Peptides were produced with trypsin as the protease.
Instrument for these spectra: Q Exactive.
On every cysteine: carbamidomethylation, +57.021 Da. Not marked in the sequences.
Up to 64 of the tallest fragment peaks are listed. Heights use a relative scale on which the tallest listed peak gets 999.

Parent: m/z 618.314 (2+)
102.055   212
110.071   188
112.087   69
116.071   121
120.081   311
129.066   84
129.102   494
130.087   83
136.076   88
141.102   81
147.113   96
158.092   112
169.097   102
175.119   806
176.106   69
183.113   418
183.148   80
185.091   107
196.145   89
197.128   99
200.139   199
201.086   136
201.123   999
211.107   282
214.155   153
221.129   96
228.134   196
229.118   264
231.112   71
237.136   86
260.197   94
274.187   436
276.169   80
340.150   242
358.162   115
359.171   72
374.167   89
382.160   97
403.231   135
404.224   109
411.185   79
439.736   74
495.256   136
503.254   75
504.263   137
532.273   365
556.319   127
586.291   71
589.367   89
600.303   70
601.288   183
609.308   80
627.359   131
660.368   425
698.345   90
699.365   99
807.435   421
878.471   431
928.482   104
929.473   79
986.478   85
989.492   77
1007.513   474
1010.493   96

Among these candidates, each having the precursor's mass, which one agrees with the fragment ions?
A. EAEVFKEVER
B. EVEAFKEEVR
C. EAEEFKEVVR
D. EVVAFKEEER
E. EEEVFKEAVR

It is B, EVEAFKEEVR. Ion types: b and y; matched: 7 for A, 13 for B, 3 for C, 4 for D and 2 for E.

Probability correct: 0.99
Peak identities:
mz,ion
102.06,a1
112.09,imm(R-17)
120.08,imm(F)
158.09,y1-17
175.12,y1
201.09,int(EA)
201.12,a2
211.11,b2-18
229.12,b2
274.19,y2
276.17,int(FK)
340.15,b3-18
358.16,b3
403.23,y3
404.22,y6(2+)
411.19,b4-18
439.74,y7(2+)
495.26,y8-18(2+)
504.26,y8(2+)
532.27,y4
609.31,precursor-18(2+)
660.37,y5
807.44,y6
878.47,y7
989.49,y8-18
1007.51,y8